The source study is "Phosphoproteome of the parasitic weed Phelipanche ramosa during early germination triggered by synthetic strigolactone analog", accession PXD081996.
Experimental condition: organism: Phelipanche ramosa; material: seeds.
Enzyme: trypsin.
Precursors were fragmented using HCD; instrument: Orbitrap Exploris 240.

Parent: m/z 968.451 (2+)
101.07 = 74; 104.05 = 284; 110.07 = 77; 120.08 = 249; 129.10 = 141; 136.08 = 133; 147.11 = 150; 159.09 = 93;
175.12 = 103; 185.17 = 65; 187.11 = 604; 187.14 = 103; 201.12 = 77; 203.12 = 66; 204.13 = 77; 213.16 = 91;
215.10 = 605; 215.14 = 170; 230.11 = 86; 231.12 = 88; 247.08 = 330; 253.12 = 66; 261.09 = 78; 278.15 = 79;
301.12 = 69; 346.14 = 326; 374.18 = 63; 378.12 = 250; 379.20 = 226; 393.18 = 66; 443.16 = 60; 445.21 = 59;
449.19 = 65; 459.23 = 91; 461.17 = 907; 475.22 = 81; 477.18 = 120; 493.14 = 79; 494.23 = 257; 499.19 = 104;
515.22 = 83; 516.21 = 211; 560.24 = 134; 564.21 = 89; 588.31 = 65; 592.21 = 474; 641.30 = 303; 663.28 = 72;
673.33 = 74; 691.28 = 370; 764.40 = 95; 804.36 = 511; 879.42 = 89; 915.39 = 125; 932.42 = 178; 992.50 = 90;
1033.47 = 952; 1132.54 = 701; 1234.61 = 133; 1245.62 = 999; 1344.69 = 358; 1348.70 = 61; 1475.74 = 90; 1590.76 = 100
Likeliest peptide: DVMDMVLVTQYFDTMK
Assignment confidence: very high
Lower-ranked matches: nothing close
Monoisotopic mass: 1934.8828 Da | Matched intensity: 82% | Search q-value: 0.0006
What each peak is: [(147.11, "y1"), (278.15, "y2"), (379.20, "y3"), (494.23, "y4"), (641.30, "y5"), (932.42, "y7"), (1033.47, "y8"), (1245.62, "y10"), (1344.69, "y11"), (1475.74, "y12"), (1590.76, "y13"), (215.10, "b2"), (346.14, "b3"), (461.17, "b4"), (592.21, "b5"), (691.28, "b6"), (804.36, "b7"), (1132.54, "b10"), (129.10, "y1-H2O"), (915.39, "y7-NH3"), (443.16, "b4-H2O"), (187.11, "a2"), (564.21, "a5"), (185.17, "VL-CO internal"), (201.12, "VT internal"), (203.12, "VM-CO internal"), (213.16, "VL internal"), (230.11, "TQ internal"), (231.12, "VM internal"), (247.08, "MD internal"), (378.12, "MDM internal"), (393.18, "TQY internal"), (459.23, "DMVL internal"), (477.18, "VMDM internal"), (101.07, "imm. Q"), (104.05, "imm. M"), (120.08, "imm. F"), (136.08, "imm. Y")]
Looks chimeric with: TLMELLNQLDGFDQLGK (2+), giving y2 204.13, b2 215.14, b4 475.22, b5 588.31, y7 764.40, y8 879.42, y9 992.50, y11 1234.61